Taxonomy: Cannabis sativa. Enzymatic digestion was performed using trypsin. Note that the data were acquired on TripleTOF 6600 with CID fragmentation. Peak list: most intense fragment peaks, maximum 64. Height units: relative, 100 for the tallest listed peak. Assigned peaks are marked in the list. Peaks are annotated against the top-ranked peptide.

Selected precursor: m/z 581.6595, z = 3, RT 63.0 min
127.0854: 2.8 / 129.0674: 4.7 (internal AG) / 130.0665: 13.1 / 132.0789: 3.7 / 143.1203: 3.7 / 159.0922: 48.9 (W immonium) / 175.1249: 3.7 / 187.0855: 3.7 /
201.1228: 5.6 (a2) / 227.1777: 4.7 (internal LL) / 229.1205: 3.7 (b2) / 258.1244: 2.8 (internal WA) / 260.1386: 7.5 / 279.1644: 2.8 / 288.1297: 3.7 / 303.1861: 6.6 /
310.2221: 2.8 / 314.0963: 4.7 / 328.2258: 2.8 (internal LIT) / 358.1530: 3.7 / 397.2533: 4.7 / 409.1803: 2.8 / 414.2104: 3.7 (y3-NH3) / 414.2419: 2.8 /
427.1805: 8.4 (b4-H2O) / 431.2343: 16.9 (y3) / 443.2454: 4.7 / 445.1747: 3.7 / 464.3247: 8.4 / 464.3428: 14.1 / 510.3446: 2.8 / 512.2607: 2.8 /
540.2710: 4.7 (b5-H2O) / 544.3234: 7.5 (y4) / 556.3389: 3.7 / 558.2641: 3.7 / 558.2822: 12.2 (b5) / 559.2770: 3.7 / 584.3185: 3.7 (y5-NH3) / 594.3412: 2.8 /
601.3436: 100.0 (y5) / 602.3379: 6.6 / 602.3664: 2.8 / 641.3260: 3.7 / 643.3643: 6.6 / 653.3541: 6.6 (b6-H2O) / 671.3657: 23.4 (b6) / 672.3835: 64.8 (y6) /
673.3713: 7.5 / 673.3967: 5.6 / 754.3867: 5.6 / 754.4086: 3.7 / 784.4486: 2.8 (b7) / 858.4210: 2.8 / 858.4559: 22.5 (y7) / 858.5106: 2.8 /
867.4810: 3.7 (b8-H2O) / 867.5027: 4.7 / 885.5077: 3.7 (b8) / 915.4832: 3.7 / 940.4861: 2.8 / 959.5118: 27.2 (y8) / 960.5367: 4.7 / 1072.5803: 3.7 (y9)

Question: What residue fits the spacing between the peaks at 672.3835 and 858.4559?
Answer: The two peaks differ by 186.0724; this matches tryptophan (W), residue mass 186.0793.

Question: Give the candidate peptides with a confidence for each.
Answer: LDESLLITWAGIQQR (0.99)

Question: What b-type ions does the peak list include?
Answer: b2, b5, b6, b7 and b8.